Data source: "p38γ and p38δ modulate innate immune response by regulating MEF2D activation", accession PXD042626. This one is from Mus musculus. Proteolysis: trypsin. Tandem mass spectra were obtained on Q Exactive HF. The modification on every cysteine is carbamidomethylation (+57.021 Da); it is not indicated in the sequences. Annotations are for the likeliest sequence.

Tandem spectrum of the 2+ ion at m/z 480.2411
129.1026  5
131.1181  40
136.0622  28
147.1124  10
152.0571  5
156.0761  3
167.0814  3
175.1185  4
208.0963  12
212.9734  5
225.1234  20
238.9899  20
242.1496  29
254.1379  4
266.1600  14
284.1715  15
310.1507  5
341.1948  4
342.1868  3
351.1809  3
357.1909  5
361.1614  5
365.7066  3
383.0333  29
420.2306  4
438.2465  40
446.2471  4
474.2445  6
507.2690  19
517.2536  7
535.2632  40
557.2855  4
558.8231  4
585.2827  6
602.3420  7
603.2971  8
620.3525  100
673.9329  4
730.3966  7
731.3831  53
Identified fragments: y1+ +K 147.11; y2+ +H 284.17; y3+ +G 341.19; y4+ +P 438.25; b2+ +LQ 242.15; y1-H2O+ 129.10; y2-H2O+ 266.16; y5-H3PO4+ 507.27; y5-H3PO4++ 254.14; y6-H3PO4+ 620.35; b2-NH3+ 225.12
Proposed sequence: LQLS[Phospho]PGHK
Probability: 99%
PTMs: phosphorylation on S4; Elemental formula: C39H67N12O14P; Calculated mass: 958.4637 Da; Precursor mass error: +4.1 ppm; Matched intensity: 45%; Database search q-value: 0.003; Protein match: Neutrophil cytosol factor 2 (Ncf2, O70145); Species: Mus musculus; Observed mass: 958.468 Da